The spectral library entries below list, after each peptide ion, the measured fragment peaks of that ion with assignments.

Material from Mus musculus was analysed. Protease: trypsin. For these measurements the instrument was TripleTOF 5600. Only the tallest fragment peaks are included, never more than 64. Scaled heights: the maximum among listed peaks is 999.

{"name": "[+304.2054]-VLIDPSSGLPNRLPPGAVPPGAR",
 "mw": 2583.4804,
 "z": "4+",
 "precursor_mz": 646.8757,
 "mzs": [110.070, 136.076, 139.086, 141.093, 141.103, 143.102, 145.102, 147.110, 155.083, 157.098, 159.090, 159.108, 160.089, 162.094, 175.118, 201.183, 203.184, 205.190, 219.192, 226.122, 229.124, 255.084, 295.177, 304.221, 305.204, 305.208, 323.173, 323.216, 340.201, 351.171, 351.182, 368.202, 376.279, 383.205, 394.250, 400.230, 404.278, 418.291, 436.254, 437.251, 451.322, 464.257, 480.254, 480.267, 497.283, 517.360, 517.382, 596.334, 630.446, 699.900, 745.466, 745.491, 775.453, 803.461, 809.424, 821.460, 874.544, 894.519, 902.526, 918.518, 1217.685, 1568.892, 1655.921, 1840.013],
 "intensities": [189, 227, 112, 137, 115, 228, 196, 210, 121, 137, 219, 120, 390, 210, 325, 433, 179, 112, 276, 274, 145, 113, 153, 177, 127, 341, 129, 161, 131, 156, 196, 233, 129, 171, 115, 349, 999, 120, 115, 219, 161, 147, 164, 105, 732, 805, 162, 177, 290, 291, 639, 291, 129, 137, 107, 339, 193, 120, 136, 496, 170, 129, 177, 250],
 "ion": ["", "", "", "", "", "", "", "", "", "", "", "", "", "", "y1", "", "", "", "", "", "", "", "", "", "", "", "", "", "", "", "", "internal PNR", "a1", "y4-NH3", "", "y4", "b1", "", "", "", "", "", "y5-NH3", "", "y5", "b2", "", "", "b3", "y14(2+)", "b4", "", "", "", "", "y9", "", "", "", "y10", "", "y16", "y17", "y19"]}
Confidence: 0.99

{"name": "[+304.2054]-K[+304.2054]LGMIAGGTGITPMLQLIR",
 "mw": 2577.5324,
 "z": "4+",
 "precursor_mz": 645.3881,
 "mzs": [110.074, 136.075, 141.092, 141.103, 143.102, 145.103, 147.109, 153.102, 159.101, 160.093, 171.059, 175.122, 201.107, 201.184, 202.183, 203.186, 215.139, 219.186, 219.198, 221.195, 229.097, 242.147, 271.175, 288.204, 305.208, 322.239, 323.215, 357.215, 367.197, 373.194, 404.278, 418.297, 440.274, 451.314, 529.346, 548.367, 576.377, 583.319, 586.385, 611.892, 640.396, 642.418, 642.449, 668.927, 673.432, 737.504, 739.438, 747.944, 773.475, 774.446, 790.495, 870.483, 870.511, 870.538, 907.611, 927.547, 971.598, 973.577, 1010.660, 1038.663, 1141.699, 1151.717, 1152.725, 1209.581],
 "intensities": [129, 139, 102, 129, 149, 179, 150, 130, 168, 218, 168, 260, 260, 290, 100, 310, 104, 99, 219, 178, 109, 109, 134, 129, 151, 102, 170, 99, 102, 110, 244, 237, 141, 307, 214, 141, 221, 162, 129, 122, 139, 327, 181, 134, 122, 226, 119, 198, 278, 132, 114, 110, 999, 521, 209, 119, 102, 99, 132, 337, 119, 99, 152, 117],
 "ion": ["", "", "", "", "", "", "", "", "", "", "", "y1", "", "", "", "", "", "", "", "", "", "", "y2-NH3", "y2", "", "", "", "", "", "", "", "", "", "", "y4", "", "b5(2+)", "", "", "b6(2+)", "b7(2+)", "y5", "", "b8(2+)", "", "b1", "b10-NH3(2+)", "b10(2+)", "y6", "", "", "", "y7", "", "b3", "", "", "", "a4", "b4", "y10", "", "", ""]}
Confidence: 0.99

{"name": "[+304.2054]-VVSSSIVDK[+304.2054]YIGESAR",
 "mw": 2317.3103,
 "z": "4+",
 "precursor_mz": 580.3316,
 "mzs": [110.071, 136.076, 141.094, 143.102, 145.110, 159.094, 159.108, 160.089, 161.110, 162.093, 171.060, 171.112, 173.128, 175.120, 183.151, 187.107, 201.182, 203.186, 219.194, 221.195, 226.084, 234.089, 305.130, 305.209, 305.213, 315.150, 323.224, 333.191, 376.286, 404.280, 404.295, 418.294, 451.313, 503.349, 519.250, 519.272, 566.322, 572.369, 590.378, 619.366, 632.337, 647.400, 659.396, 681.414, 711.391, 721.397, 721.418, 728.409, 736.446, 746.428, 746.459, 759.432, 764.445, 767.438, 795.397, 795.423, 859.512, 936.605, 1038.529, 1123.681, 1123.721, 1151.677, 1227.698, 1342.717],
 "intensities": [267, 293, 137, 320, 220, 136, 173, 467, 191, 192, 471, 118, 139, 342, 118, 136, 687, 137, 383, 149, 127, 127, 127, 404, 145, 127, 263, 155, 181, 999, 329, 220, 155, 607, 714, 138, 237, 169, 241, 129, 412, 193, 228, 155, 121, 264, 163, 116, 120, 520, 166, 172, 272, 130, 375, 118, 209, 186, 127, 171, 118, 286, 308, 172],
 "ion": ["", "immonium Y", "", "", "", "", "", "", "", "", "", "internal IG", "", "y1", "", "internal VS", "", "", "", "", "", "", "", "", "intact tag", "", "", "y3", "a1", "b1", "", "", "", "b2", "y5", "", "", "b3-H2O", "b3", "", "y6", "internal VDK[+304.2054]", "b4-H2O", "", "internal DK[+304.2054]Y", "y10(2+)", "", "", "a5", "b5-H2O", "", "", "b5", "", "y7", "", "b6-H2O", "", "", "", "", "", "y8", "y9"]}
Confidence: 0.99

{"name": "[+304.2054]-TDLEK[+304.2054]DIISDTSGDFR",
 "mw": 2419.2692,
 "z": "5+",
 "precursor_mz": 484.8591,
 "mzs": [110.071, 132.081, 141.092, 143.098, 143.110, 145.098, 145.109, 147.107, 157.105, 158.079, 159.091, 159.104, 160.087, 161.112, 162.096, 166.098, 175.117, 185.120, 188.145, 190.094, 201.124, 201.184, 203.184, 219.194, 221.195, 227.109, 229.117, 305.161, 305.209, 305.211, 305.228, 322.187, 325.204, 388.245, 388.286, 406.258, 418.293, 436.246, 451.319, 482.285, 494.234, 503.273, 520.285, 521.285, 522.299, 548.327, 562.346, 581.261, 581.286, 583.301, 634.364, 661.403, 677.379, 682.311, 682.336, 763.414, 790.448, 797.343, 866.379, 884.375, 988.527, 1006.553, 1292.732, 1310.741],
 "intensities": [100, 70, 62, 100, 94, 139, 170, 62, 81, 62, 94, 75, 144, 64, 125, 106, 132, 61, 81, 62, 241, 283, 208, 95, 106, 56, 69, 82, 334, 96, 62, 999, 68, 131, 68, 68, 112, 68, 118, 64, 169, 121, 68, 798, 110, 265, 64, 177, 113, 90, 156, 78, 81, 131, 87, 62, 87, 94, 83, 220, 64, 100, 59, 224],
 "ion": ["", "", "", "", "", "", "", "", "", "", "", "", "", "", "", "", "y1", "", "", "", "internal IS", "", "", "", "", "", "internal DL", "y2-NH3", "", "intact tag", "", "y2", "", "", "", "b1", "", "", "", "", "y4", "b2-H2O", "", "b2", "", "", "internal EK[+304.2054]", "y5", "", "", "b3", "", "internal EK[+304.2054]D", "y6", "", "b4", "", "y7", "y8-H2O", "y8", "", "", "b6-H2O", "b6"]}
Confidence: 0.99